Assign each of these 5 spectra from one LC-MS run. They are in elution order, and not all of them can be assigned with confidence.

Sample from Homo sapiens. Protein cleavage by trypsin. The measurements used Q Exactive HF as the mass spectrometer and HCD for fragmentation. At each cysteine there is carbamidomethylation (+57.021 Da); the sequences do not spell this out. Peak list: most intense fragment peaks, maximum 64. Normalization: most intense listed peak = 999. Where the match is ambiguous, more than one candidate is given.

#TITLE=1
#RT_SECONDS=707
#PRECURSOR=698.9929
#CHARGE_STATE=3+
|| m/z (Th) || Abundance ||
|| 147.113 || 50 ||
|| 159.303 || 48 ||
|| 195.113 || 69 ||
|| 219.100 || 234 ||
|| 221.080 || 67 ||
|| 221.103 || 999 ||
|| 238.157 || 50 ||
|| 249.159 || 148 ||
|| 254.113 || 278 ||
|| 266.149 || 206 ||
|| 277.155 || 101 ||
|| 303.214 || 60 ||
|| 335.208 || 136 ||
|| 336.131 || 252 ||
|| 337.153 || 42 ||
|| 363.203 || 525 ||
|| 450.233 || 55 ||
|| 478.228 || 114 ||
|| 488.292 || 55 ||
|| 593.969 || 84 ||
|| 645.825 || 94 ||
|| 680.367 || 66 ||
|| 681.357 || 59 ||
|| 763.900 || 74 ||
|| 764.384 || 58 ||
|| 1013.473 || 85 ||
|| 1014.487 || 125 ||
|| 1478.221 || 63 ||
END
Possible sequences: no reliable match
Measured neutral mass: 2093.957 Da

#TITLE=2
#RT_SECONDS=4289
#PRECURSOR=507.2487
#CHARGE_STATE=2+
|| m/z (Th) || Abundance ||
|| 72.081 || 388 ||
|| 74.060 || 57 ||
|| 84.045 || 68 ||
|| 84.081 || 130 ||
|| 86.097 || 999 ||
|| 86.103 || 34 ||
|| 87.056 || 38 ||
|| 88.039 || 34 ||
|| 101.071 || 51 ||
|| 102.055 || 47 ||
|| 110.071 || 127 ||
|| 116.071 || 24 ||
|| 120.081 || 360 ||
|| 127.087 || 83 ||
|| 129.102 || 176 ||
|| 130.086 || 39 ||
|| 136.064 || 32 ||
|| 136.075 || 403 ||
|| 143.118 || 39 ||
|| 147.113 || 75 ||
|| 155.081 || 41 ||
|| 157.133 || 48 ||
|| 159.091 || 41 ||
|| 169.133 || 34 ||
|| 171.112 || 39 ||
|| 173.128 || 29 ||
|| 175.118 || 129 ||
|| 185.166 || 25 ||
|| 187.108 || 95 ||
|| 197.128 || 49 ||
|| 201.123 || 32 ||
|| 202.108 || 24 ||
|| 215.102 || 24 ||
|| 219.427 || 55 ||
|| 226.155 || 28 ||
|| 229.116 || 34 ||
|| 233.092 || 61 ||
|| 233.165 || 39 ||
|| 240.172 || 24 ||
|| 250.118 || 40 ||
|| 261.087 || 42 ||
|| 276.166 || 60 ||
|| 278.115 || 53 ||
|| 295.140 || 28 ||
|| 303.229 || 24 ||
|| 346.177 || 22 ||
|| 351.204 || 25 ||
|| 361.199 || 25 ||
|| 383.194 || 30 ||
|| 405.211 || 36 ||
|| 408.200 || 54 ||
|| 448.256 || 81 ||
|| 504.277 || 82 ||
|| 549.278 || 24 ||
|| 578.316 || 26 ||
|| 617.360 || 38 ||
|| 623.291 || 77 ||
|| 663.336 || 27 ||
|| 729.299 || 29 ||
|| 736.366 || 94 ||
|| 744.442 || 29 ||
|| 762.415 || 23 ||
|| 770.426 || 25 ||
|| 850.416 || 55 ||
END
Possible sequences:
- YNLDFWR 60%
Measured neutral mass: 1012.483 Da
Identified fragments: y1 (175.118), y2 (361.199), y4 (623.291), y5 (736.366), y6 (850.416), b2 (278.115), b2-NH3 (261.087), a2 (250.118), internal LD-CO (201.123), internal LD (229.116), imm L/I (86.097), imm N (87.056), imm D (88.039), imm F (120.081), imm Y (136.075), imm W (159.091)

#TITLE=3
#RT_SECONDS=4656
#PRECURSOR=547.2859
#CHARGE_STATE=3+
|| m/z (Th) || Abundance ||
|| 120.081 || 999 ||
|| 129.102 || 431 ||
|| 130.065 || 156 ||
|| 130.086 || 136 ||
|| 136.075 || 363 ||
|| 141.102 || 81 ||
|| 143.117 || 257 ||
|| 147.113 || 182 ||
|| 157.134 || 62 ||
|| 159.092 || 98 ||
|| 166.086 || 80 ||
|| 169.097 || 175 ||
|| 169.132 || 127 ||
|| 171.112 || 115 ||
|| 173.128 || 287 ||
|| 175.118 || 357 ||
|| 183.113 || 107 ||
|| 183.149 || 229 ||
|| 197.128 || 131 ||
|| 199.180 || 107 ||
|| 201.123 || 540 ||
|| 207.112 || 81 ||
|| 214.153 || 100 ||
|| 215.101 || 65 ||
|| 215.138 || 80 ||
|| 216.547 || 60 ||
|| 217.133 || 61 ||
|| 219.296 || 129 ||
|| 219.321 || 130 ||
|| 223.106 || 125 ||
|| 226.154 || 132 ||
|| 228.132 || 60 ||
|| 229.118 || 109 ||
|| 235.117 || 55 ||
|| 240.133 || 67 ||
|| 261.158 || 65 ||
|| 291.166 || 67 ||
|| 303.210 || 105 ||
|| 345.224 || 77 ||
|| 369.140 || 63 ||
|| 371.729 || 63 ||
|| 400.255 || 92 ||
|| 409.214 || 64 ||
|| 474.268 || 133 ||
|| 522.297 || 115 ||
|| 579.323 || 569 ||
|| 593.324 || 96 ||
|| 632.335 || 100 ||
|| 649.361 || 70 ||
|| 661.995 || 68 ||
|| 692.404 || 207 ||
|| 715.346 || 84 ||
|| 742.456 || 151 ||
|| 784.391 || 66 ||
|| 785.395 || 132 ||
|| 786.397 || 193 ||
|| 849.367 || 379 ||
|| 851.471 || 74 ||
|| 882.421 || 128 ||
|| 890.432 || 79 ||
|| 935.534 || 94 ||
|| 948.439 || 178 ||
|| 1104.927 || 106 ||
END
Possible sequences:
- YGREDLDVLGLSFR 95%
Monoisotopic mass: 1638.8366 Da; Matched intensity: 34%; Protein's organism: Homo sapiens; Measured neutral mass: 1638.836 Da
Identified fragments: y1 (175.118), y3 (409.214), y4 (522.297), y5 (579.323), y6 (692.404), y11^2+ (632.335), b7 (849.367), b8 (948.439), imm F (120.081), imm Y (136.075)

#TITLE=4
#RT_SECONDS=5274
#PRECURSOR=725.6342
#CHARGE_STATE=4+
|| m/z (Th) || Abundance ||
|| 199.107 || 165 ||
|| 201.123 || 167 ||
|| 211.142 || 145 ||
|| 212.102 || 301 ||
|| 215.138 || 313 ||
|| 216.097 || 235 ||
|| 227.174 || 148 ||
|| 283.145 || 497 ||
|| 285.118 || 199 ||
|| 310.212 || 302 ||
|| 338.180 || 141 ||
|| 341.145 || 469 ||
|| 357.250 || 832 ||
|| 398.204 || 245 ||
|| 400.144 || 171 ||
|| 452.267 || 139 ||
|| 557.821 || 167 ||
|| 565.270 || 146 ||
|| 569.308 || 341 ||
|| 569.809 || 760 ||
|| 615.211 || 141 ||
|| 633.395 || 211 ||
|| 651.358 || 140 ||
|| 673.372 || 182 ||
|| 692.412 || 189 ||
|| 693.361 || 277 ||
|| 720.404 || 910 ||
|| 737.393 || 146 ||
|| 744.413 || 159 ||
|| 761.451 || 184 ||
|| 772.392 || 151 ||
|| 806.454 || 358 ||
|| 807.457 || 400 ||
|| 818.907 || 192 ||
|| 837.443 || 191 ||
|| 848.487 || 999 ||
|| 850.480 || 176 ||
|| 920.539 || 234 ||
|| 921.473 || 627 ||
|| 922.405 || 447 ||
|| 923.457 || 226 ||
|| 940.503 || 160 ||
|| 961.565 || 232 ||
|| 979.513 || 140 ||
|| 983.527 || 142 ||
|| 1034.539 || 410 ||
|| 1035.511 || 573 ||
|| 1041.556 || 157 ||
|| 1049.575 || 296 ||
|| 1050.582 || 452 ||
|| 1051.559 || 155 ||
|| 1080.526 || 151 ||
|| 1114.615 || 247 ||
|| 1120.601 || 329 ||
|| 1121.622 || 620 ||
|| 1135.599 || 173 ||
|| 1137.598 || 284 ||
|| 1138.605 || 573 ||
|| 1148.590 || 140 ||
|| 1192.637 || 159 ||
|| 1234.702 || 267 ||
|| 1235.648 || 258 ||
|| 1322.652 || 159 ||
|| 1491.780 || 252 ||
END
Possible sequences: none found
Measured neutral mass: 2898.508 Da

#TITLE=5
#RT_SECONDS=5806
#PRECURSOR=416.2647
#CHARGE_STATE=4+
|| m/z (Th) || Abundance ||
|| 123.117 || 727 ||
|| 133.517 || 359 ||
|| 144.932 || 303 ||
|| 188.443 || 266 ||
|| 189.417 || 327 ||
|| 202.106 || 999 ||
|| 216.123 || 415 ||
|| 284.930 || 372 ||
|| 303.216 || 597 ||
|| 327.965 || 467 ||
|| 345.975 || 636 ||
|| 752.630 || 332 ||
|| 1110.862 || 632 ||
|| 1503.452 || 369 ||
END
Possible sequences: unknown
Measured neutral mass: 1661.030 Da